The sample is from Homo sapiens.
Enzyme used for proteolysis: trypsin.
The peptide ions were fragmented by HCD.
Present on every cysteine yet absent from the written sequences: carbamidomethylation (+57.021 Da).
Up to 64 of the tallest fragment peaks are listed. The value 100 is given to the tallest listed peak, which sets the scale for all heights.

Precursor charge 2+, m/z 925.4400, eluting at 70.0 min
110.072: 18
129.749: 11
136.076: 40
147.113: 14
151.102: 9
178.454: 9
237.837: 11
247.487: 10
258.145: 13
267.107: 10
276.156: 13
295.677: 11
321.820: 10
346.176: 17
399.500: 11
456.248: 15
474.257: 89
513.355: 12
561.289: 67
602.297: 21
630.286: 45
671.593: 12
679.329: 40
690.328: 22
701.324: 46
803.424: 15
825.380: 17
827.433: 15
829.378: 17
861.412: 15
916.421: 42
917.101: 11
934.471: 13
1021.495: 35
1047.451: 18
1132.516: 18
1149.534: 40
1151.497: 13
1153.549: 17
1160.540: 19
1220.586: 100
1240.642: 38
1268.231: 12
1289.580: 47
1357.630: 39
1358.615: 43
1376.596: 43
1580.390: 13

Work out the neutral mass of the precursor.
Mass (neutral) 1848.865 Da, computed as (m/z − 1.00728) × 2.

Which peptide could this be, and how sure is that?
LSYEHAQSMIESPTEK
Confidence: 99%
Alternatives: none found

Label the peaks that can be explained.
y1 +K 147.113, y2 +E 276.156, y4 +PT 474.257, y5 +S 561.289, y6 +E 690.328, y7 +I 803.424, y8 +M 934.471, y9 +S 1021.495, y10 +Q 1149.534, y11 +A 1220.586, y12 +H 1357.630, y12 2+ 679.329, y14 2+ +YE 825.380, b5 630.286, b6 +A 701.324, b7 +Q 829.378, b8 +S 916.421, b9 +M 1047.451, b10 +I 1160.540, b11 +E 1289.580, b12 +S 1376.596, y2-H2O 258.145, y4-H2O 456.248, y10-NH3 1132.516, b3-H2O 346.176, b12-H2O 1358.615, a5 602.297, EH internal 267.107, Imm-H 110.072, Imm-Y 136.076

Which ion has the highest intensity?
Peak at m/z 1220.586, assigned y11: the last 11 residues (AQSMIESPTEK), charge 1+.

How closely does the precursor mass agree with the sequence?
The m/z calculates to 925.4355, so the error is +4.9 ppm.

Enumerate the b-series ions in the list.
b5, b6, b7, b8, b9, b10, b11 and b12.

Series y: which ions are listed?
y1, y2, y4, y5, y6, y7, y8, y9, y10, y11, y12 and y14.